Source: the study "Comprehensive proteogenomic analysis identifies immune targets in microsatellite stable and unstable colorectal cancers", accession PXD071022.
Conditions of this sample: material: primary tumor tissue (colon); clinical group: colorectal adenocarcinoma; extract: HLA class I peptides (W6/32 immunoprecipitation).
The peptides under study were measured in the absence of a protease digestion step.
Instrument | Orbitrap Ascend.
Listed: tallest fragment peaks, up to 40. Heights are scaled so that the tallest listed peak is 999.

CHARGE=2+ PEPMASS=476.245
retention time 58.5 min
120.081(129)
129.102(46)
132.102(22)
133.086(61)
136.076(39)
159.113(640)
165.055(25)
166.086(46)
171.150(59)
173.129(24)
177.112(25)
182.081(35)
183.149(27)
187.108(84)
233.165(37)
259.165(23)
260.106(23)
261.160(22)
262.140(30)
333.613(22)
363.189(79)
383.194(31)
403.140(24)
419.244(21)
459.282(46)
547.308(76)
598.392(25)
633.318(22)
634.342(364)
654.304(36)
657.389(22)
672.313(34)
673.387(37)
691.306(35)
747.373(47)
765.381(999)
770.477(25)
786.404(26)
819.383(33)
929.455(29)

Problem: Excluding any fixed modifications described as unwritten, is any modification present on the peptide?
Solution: No modifications to list.

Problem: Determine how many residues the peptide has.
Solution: The peptide has 9 residues.

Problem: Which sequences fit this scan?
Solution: SVMSALTDK, probability 99%

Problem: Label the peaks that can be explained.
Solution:
y(1)-H2O	129.102
a(2)	159.113
b(2)	187.108
y(2)	262.140
y(3)	363.189
y(7)++	383.194
y(5)	547.308
y(6)	634.342
y(7)-H2O	747.373
y(7)	765.381